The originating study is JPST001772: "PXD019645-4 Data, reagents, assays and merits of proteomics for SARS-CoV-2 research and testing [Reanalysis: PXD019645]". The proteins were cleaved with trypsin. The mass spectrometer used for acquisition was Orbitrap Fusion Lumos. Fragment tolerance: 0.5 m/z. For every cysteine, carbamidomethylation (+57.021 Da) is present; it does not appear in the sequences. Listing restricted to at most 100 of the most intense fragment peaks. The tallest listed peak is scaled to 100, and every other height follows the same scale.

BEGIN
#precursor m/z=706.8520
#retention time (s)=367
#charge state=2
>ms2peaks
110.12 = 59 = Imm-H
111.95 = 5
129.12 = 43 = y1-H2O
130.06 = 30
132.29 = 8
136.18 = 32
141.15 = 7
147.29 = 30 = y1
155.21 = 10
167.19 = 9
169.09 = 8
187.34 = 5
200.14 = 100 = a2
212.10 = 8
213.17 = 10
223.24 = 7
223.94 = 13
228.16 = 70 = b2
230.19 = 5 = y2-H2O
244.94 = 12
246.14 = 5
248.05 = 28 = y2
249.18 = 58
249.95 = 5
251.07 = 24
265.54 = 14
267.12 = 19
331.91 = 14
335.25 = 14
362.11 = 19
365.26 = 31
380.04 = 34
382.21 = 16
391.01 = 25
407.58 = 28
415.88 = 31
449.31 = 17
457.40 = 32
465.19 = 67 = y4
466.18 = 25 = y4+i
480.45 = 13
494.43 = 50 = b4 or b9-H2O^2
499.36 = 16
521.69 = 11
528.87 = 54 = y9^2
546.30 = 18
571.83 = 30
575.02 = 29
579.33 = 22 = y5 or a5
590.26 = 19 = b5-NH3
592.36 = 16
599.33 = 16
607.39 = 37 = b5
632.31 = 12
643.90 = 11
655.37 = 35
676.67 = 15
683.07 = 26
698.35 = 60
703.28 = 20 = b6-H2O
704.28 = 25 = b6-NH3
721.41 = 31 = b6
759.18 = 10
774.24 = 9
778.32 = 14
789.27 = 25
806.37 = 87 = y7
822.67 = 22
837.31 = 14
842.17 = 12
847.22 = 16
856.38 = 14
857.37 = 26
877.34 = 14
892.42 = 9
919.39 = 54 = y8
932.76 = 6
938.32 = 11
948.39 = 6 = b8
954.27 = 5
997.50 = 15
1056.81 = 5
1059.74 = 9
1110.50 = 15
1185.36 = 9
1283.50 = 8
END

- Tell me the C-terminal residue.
  K = lysine.

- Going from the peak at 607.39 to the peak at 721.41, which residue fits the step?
  The gap equals 114.02 and corresponds to asparagine (N), which has a residue mass of 114.04.

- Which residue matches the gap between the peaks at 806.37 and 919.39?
  Peak-to-peak difference 113.02; matches leucine or isoleucine (L/I), residue mass 113.08.

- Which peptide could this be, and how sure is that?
  NIEHLNLNGCTK
Est. probability: 0.99